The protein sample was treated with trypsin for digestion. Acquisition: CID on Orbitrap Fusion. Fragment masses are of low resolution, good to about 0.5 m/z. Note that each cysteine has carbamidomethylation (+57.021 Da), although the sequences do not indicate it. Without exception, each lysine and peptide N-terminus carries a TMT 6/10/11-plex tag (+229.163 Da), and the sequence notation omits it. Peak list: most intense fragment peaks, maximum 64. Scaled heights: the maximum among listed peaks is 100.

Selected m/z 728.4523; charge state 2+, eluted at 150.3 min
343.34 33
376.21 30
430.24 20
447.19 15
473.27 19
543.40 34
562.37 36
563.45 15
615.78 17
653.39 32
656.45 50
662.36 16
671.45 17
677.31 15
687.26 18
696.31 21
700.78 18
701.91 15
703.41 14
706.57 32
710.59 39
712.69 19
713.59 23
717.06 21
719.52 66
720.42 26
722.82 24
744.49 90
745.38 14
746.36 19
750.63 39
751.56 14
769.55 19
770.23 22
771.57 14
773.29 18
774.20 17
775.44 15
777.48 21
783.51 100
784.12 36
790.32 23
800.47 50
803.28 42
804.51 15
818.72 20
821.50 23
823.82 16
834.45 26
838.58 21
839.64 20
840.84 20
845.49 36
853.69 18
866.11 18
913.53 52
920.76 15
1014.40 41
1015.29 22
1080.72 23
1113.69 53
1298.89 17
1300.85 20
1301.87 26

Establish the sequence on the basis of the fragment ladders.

Taking the precursor at m/z 728.4523 with its charge of 2+, we get a neutral mass of 1454.890 Da.

y fragments, read from the C-terminus, starting with one water and one proton (19.018):
y1 376.21: +357.19 = K(+229.16)
y3 653.39: +277.18 = possibly N + Y
y4 800.47: +147.08 = F
y5 913.53: +113.06 = L/I
y7 1113.69: +200.16 = possibly A + E, or L/I + S, or T + V
Last y ion to MH+: 342.21 = L/I with the terminal +229.16

b ions in order from the N-terminus, measured from a proton (1.007):
b1 343.34: +342.33 = L/I with the terminal +229.16
b2 430.24: +86.90 = S
b3 543.40: +113.16 = L/I
b4 656.45: +113.05 = L/I
b 1080.72: +424.27 = an unresolved gap
From the final b ion to the whole peptide (MH+ minus water): 357.17 = K(+229.16)

These steps get as far as LSLLF{277.18}K, leaving the gaps open. L = Leu or Ile.

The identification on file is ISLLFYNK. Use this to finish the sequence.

YN accounts for the 277.18 gap (calc. 277.106).
The peptide's calculated mass is 1454.890 Da.

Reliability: confident, 98%
Labelled peaks:
- b1, 343.34
- y1, 376.21
- b2, 430.24
- y2-NH3, 473.27
- b3, 543.40
- y3, 653.39
- b4, 656.45
- p-H2O^2+, 719.52
- y4, 800.47
- y5, 913.53
- b7, 1080.72
- y7, 1113.69